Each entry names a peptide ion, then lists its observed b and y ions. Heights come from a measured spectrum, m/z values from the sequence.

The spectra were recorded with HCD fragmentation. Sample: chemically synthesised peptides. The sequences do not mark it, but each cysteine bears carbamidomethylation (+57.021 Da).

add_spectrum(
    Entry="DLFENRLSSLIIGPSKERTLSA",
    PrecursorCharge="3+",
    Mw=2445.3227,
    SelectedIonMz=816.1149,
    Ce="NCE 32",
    mz_values=[1045.564, 523.285, 988.542, 1175.605, 1158.648, 494.775, 579.828, 1288.690, 1062.521, 676.362, 229.118, 804.457, 891.489, 588.306, 177.087, 1109.613, 636.370, 531.764, 547.320, 888.457, 1036.079, 1458.795, 488.248, 775.373, 975.489, 1271.732, 1401.774, 446.248, 778.428, 971.558, 376.187, 644.848],
    intensity_values=[999, 739, 549, 539, 430, 410, 380, 330, 250, 150, 140, 130, 130, 120, 100, 100, 90, 80, 80, 60, 60, 60, 50, 50, 50, 50, 50, 40, 40, 40, 30, 30],
    assignment=["y10", "y10 2+", "y9", "b10", "y11", "y9 2+", "y11 2+", "b11", "b9", "y6", "b2", "y7", "y8", "b10 2+", "y2", "y20 2+", "y12 2+", "b9 2+", "y5", "b7", "y19 2+", "b13", "b8 2+", "b6", "b8", "y12", "b12", "y8 2+", "b14 2+", "y18 2+", "b3", "b11 2+"]
)

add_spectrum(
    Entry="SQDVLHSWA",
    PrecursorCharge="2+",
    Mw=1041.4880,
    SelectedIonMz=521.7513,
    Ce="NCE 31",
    mz_values=[216.098, 827.405, 500.225, 331.125, 613.309, 767.368, 712.378, 276.134, 430.193, 363.166, 478.235],
    intensity_values=[999, 829, 470, 420, 270, 170, 160, 80, 80, 70, 50],
    assignment=["b2", "y7", "y4", "b3", "y5", "b7", "y6", "y2", "b4", "y3", "y8 2+"]
)

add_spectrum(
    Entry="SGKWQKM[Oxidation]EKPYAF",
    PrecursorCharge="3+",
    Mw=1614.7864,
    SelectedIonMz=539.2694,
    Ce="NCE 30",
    mz_values=[166.086, 725.861, 237.123, 672.326, 690.342, 497.239, 587.294, 459.235, 273.156, 715.389, 560.284, 901.412, 754.377, 496.237, 515.257, 625.334, 145.061, 358.198, 431.716, 764.884, 579.287, 608.811, 991.467],
    intensity_values=[999, 428, 262, 178, 178, 131, 131, 119, 95, 83, 71, 71, 59, 48, 48, 48, 36, 36, 36, 36, 24, 24, 24],
    assignment=["y1", "b12 2+", "y2", "y10 2+", "b11 2+", "y4", "b5", "b4", "b3", "b6", "b9 2+", "y7", "y6", "b8 2+", "y8 2+", "y5", "b2", "b6 2+", "b7 2+", "y12 2+", "y9 2+", "b10 2+", "b8"]
)

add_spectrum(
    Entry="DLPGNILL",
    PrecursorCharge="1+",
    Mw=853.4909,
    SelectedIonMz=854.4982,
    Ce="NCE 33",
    mz_values=[626.387, 610.320, 497.235, 723.404, 229.118, 245.186, 383.193, 326.171],
    intensity_values=[999, 518, 482, 107, 89, 54, 54, 36],
    assignment=["y6", "b6", "b5", "b7", "b2", "y2", "b4", "b3"]
)

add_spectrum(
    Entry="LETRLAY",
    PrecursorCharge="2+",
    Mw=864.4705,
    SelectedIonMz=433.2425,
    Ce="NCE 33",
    mz_values=[623.351, 752.394, 182.081, 500.283, 684.404, 243.134, 613.367, 253.118, 522.303, 250.645],
    intensity_values=[999, 689, 240, 120, 110, 100, 60, 50, 40, 20],
    assignment=["y5", "y6", "y1", "b4", "b6", "b2", "b5", "y2", "y4", "b4 2+"]
)

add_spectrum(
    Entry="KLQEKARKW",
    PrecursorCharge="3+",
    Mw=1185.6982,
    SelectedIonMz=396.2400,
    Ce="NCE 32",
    mz_values=[529.809, 560.330, 817.468, 688.425, 473.267, 489.293, 427.764, 344.716, 409.238, 945.526, 205.097, 333.192, 854.521, 491.811, 280.669, 370.245, 499.287, 242.186, 698.420],
    intensity_values=[999, 729, 669, 440, 180, 150, 140, 100, 90, 90, 80, 80, 80, 60, 40, 30, 30, 20, 20],
    assignment=["y8 2+", "y4", "y6", "y5", "y7 2+", "y3", "b7 2+", "y5 2+", "y6 2+", "y7", "y1", "y2", "b7", "b8 2+", "y4 2+", "b3", "b4", "b2", "b6"]
)

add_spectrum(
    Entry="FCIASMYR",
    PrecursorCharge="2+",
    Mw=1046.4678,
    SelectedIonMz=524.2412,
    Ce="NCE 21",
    mz_values=[740.376, 308.106, 627.292, 556.255, 421.190, 450.707, 900.407, 492.228, 469.223, 338.182, 175.119],
    intensity_values=[999, 736, 670, 223, 184, 145, 92, 66, 39, 26, 13],
    assignment=["y6", "b2", "y5", "y4", "b3", "y7 2+", "y7", "b4", "y3", "y2", "y1"]
)

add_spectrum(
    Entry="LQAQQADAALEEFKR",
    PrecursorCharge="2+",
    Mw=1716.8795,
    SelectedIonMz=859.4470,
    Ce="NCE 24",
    mz_values=[738.876, 1149.590, 242.150, 1078.553, 963.526, 1277.648, 1476.744, 802.905, 313.187, 821.452, 755.368, 703.357, 441.246, 708.367, 892.489, 175.119, 579.325, 569.304, 1405.707, 450.282, 640.341, 826.405, 897.442, 303.214, 639.328, 1010.527, 1139.569, 1268.612, 1543.775, 482.267],
    intensity_values=[999, 609, 599, 480, 450, 430, 430, 260, 240, 240, 230, 220, 210, 210, 210, 200, 150, 140, 140, 130, 110, 90, 90, 70, 50, 50, 40, 30, 30, 20],
    assignment=["y13 2+", "y10", "b2", "y9", "y8", "y11", "y13", "y14 2+", "b3", "y6", "b7", "y12 2+", "b4", "y5", "y7", "y1", "y4", "b5", "y12", "y3", "b6", "b8", "b9", "y2", "y11 2+", "b10", "b11", "b12", "b14", "y8 2+"]
)

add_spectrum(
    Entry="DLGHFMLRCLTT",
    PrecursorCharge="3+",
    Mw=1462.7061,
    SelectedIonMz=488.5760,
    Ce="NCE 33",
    mz_values=[120.066, 565.765, 423.199, 622.307, 229.118, 485.750, 221.113, 894.454, 521.265, 570.267, 1041.522, 672.831, 618.305, 701.308, 650.329, 763.413, 1130.523, 286.140, 970.493, 1243.607],
    intensity_values=[999, 799, 300, 240, 160, 160, 130, 120, 110, 110, 90, 80, 70, 70, 50, 40, 40, 30, 20, 20],
    assignment=["y1", "b9 2+", "b4", "b10 2+", "b2", "b8 2+", "y2", "y7", "y8 2+", "b5", "y8", "b11 2+", "y10 2+", "b6", "y5", "y6", "b9", "b3", "b8", "b10"]
)

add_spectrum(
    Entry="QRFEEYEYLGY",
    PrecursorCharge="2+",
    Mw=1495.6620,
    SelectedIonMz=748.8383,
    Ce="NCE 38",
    mz_values=[982.427, 182.081, 690.321, 239.103, 853.384, 1145.490, 561.278, 285.167, 352.187, 345.664, 432.235, 1258.574, 1315.595, 427.196, 491.717],
    intensity_values=[999, 569, 410, 400, 230, 220, 130, 80, 40, 20, 20, 20, 20, 10, 10],
    assignment=["b7", "y1", "b5", "y2", "b6", "b8", "b4", "b2", "y3", "b5 2+", "b3", "b9", "b10", "b6 2+", "b7 2+"]
)

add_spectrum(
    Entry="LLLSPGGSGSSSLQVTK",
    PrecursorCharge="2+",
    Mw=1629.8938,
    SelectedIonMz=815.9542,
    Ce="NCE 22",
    mz_values=[602.812, 1204.617, 646.328, 427.292, 227.175, 702.870, 340.259, 1291.649, 248.160, 906.489, 1107.564, 1404.733, 347.229, 725.419, 759.412, 475.287, 993.521, 1050.543, 1383.748, 147.113, 524.344, 581.366, 638.387, 675.404, 762.436, 849.468, 1284.679, 1156.621, 1484.796],
    intensity_values=[999, 699, 619, 470, 320, 300, 200, 170, 80, 60, 50, 50, 40, 40, 40, 30, 30, 30, 30, 20, 20, 20, 20, 20, 20, 20, 20, 10, 10],
    assignment=["y13 2+", "y13", "y14 2+", "b4", "b2", "y15 2+", "b3", "y14", "y2", "y9", "y12", "y15", "y3", "b8", "y16 2+", "y4", "y10", "y11", "b15", "y1", "b5", "b6", "b7", "y6", "y7", "y8", "b14", "b13", "b16"]
)

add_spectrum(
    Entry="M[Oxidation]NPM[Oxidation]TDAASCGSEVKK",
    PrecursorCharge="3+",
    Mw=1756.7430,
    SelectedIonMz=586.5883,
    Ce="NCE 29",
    mz_values=[748.840, 262.086, 147.113, 647.372, 626.796, 894.435, 447.721, 700.313, 793.286, 807.403, 518.758, 805.861, 404.205, 965.472, 483.240, 1252.584, 275.208],
    intensity_values=[999, 270, 130, 130, 120, 120, 110, 110, 100, 80, 70, 70, 60, 60, 50, 50, 40],
    assignment=["y14 2+", "b2", "y1", "y6", "y12 2+", "y8", "y8 2+", "y13 2+", "b7", "y7", "y10 2+", "y15 2+", "y7 2+", "y9", "y9 2+", "y12", "y2"]
)

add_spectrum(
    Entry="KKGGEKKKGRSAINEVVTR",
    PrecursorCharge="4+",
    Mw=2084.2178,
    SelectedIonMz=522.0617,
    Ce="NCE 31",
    mz_values=[653.048, 610.350, 129.102, 665.383, 375.235, 529.321, 474.303, 601.336, 500.283, 537.981, 628.378, 486.623, 806.468, 729.431, 276.167, 378.740, 175.119, 494.967, 717.389, 571.004, 603.346, 741.947, 257.197, 442.787, 456.953, 684.925, 314.692, 591.343, 793.478, 856.002, 237.655],
    intensity_values=[999, 779, 430, 320, 300, 230, 150, 130, 120, 120, 110, 100, 100, 90, 70, 70, 60, 60, 60, 50, 50, 50, 40, 40, 40, 30, 20, 20, 20, 20, 10],
    assignment=["y18 3+", "y17 3+", "b2 2+", "y12 2+", "y3", "y14 3+", "y4", "y11 2+", "b5", "b15 3+", "b6", "y13 3+", "b15 2+", "y13 2+", "y2", "b7 2+", "y1", "b14 3+", "y6", "b16 3+", "y5", "b14 2+", "b2", "b8 2+", "b13 3+", "b13 2+", "b6 2+", "y16 3+", "y14 2+", "b16 2+", "y4 2+"]
)

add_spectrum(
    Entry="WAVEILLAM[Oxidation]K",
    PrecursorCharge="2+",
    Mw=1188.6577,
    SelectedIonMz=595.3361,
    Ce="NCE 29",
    mz_values=[258.124, 932.549, 833.480, 1003.586, 704.438, 365.185, 591.353, 478.269, 357.192, 294.148, 147.113, 486.235],
    intensity_values=[999, 909, 569, 370, 350, 330, 320, 300, 210, 190, 110, 110],
    assignment=["b2", "y8", "y7", "y9", "y6", "y3", "y5", "y4", "b3", "y2", "y1", "b4"]
)